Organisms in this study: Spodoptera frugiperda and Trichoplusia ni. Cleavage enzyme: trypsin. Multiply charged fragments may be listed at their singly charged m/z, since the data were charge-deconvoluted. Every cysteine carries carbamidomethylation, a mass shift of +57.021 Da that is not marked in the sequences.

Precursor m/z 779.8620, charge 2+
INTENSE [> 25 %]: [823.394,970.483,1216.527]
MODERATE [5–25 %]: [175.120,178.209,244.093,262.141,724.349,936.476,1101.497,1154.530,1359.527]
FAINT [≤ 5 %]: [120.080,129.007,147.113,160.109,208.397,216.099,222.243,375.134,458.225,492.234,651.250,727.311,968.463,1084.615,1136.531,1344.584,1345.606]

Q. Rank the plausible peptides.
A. LTQDMFPAYSTER
Posterior probability: 99%
Other candidates: none

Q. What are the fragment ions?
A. 120.080 is immonium F, 175.120 is y1, 216.099 is int. QD-CO, 244.093 is int. QD, 375.134 is int. QDM, 458.225 is b4, 492.234 is y4, 823.394 is y7, 1101.497 is y9, 1154.530 is b10, 1216.527 is y10, 1344.584 is y11

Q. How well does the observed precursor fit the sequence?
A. Since the calculated m/z is 779.8639, the error works out to -2.5 ppm.

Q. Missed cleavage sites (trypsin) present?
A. There are none.